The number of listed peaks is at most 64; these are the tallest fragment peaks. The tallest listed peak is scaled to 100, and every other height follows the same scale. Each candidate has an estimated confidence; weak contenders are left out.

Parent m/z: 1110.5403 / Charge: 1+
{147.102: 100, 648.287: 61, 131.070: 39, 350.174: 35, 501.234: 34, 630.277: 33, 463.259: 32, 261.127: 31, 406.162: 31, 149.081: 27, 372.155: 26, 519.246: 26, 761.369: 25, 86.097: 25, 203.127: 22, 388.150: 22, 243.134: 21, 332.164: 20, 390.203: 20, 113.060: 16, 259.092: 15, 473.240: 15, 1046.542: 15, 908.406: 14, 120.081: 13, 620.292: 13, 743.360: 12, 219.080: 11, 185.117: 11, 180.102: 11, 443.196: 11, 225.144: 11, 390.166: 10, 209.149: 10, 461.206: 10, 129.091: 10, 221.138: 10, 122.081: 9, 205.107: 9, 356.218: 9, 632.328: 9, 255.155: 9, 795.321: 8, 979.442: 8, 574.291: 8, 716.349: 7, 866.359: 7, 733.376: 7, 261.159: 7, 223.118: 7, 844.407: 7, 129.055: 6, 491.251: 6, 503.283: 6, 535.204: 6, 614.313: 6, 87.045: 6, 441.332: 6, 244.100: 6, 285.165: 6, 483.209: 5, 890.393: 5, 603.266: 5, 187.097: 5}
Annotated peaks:
y3+: 350.174
y4+: 463.259
b2+: 259.092
b3+: 406.162
b4+: 519.246
b5+: 648.287
b6+: 761.369
b7+: 908.406
b8+: 979.442
y3-H2O+: 332.164
y5-H2O+: 574.291
b4-H2O+: 501.234
b5-H2O+: 630.277
b6-H2O+: 743.360
b7-CH4SO+: 844.407
b7-H2O+: 890.393
a4+: 491.251
a5+: 620.292
a6+: 733.376
parent-CH4SO+: 1046.542
internal LEI: 356.218
internal EIM[Oxidation]-H2O: 372.155
internal EIM[Oxidation]: 390.166
internal EFL: 390.203
internal EIM[Oxidation]A: 461.206
internal FLEI: 503.283
L/I immonium: 86.097
F immonium: 120.081
Leading candidate: EEFLEIM[Oxidation]AL - 0.99
Mods: oxidation on M7 | Mass error: +1.4 ppm | Share of listed intensity explained: 51% | Bonds covered: 7 of 8 | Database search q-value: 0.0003 | Measured neutral mass: 1109.533 Da

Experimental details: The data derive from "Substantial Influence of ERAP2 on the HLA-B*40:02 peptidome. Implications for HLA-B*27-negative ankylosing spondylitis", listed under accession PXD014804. The sample derives from Homo sapiens. Sample conditions: strain: HMy2.C1R transfected with HLA-B*40:02; material: B lymphoblastoid cells; extract: HLA class I-bound peptides (W6/32 immunoaffinity, acid elution). The peptides were not produced by a protease digestion step. Measured on Q Exactive (HCD).